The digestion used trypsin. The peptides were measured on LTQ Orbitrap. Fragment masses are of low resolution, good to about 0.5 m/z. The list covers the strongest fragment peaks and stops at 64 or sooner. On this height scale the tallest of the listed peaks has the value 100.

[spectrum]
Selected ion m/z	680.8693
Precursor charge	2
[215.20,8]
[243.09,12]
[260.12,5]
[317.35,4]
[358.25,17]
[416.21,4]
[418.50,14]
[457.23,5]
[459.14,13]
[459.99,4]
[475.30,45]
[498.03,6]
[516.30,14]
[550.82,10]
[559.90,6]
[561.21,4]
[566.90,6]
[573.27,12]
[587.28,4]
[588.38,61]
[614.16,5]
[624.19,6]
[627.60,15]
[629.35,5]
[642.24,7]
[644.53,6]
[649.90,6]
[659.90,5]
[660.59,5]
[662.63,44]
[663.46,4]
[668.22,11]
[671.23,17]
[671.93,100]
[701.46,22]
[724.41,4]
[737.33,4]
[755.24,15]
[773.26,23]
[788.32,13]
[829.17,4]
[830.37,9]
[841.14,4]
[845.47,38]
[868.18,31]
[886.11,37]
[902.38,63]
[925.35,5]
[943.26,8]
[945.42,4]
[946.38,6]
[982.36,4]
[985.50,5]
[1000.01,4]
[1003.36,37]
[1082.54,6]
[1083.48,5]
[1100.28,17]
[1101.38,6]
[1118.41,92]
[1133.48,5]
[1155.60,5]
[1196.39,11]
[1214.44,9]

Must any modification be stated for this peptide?
No modification to report.

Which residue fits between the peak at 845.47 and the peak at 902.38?
Observed difference: 56.91. Matching residue: glycine (G). Residue mass: 57.02.

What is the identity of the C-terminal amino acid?
Lysine [K].

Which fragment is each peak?
260.12 is y2 | 418.50 is y4 | 475.30 is y5 | 588.38 is y6 | 701.46 is y7 | 788.32 is y8 | 845.47 is y9 | 902.38 is y10 | 1003.36 is y11 | 1118.41 is y12 | 559.90 is y12(2+) | 243.09 is b2 | 358.25 is b3 | 459.14 is b4 | 516.30 is b5 | 573.27 is b6 | 773.26 is b8 | 943.26 is b10 | 1214.44 is b13 | 457.23 is y5-H2O | 985.50 is y11-H2O | 550.82 is y12-H2O(2+) | 642.24 is b7-H2O | 755.24 is b8-H2O | 925.35 is b10-H2O | 982.36 is b11-H2O | 1196.39 is b13-H2O | 215.20 is a2 | 671.93 is precursor-H2O(2+) | 459.99 is b4+i

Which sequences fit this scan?
LEDTGGSIIGGTIK
Match confidence: high, 99%

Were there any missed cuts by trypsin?
No missed cleavages.